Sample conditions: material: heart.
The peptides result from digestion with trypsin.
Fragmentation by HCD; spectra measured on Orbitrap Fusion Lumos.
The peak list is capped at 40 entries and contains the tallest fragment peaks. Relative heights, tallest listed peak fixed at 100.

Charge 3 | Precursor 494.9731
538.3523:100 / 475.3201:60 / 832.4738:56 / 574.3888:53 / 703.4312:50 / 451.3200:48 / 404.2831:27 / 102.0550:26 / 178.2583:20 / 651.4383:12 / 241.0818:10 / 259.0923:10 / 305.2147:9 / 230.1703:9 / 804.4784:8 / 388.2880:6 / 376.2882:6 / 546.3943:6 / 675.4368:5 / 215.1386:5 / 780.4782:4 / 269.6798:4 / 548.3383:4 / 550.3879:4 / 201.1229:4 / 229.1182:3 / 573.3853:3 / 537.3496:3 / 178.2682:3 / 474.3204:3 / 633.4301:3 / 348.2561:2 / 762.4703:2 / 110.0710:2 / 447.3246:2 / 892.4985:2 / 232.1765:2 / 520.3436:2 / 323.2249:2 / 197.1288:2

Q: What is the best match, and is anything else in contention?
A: (+304.21)-VAVEELSK(+304.21) (confidence 99%)

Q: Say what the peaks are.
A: 451.3200 [y1+], 538.3523 [y2+], 269.6798 [y2++], 651.4383 [y3+], 780.4782 [y4+], 404.2831 [b1+], 475.3201 [b2+], 574.3888 [b3+], 703.4312 [b4+], 832.4738 [b5+], 520.3436 [y2-H2O+], 633.4301 [y3-H2O+], 762.4703 [y4-H2O+], 892.4985 [y5-NH3+], 376.2882 [a1+], 447.3246 [a2+], 546.3943 [a3+], 675.4368 [a4+], 804.4784 [a5+], 201.1229 [internal-LS], 229.1182 [internal-VE], 241.0818 [internal-EE-H2O], 259.0923 [internal-EE], 102.0550 [Imm-E], 305.2147 [cleaved tag]

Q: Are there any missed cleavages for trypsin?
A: It has none.

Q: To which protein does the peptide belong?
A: Ribosyldihydronicotinamide dehydrogenase [quinone] (Nqo2, Q9JI75), residues 25 to 32.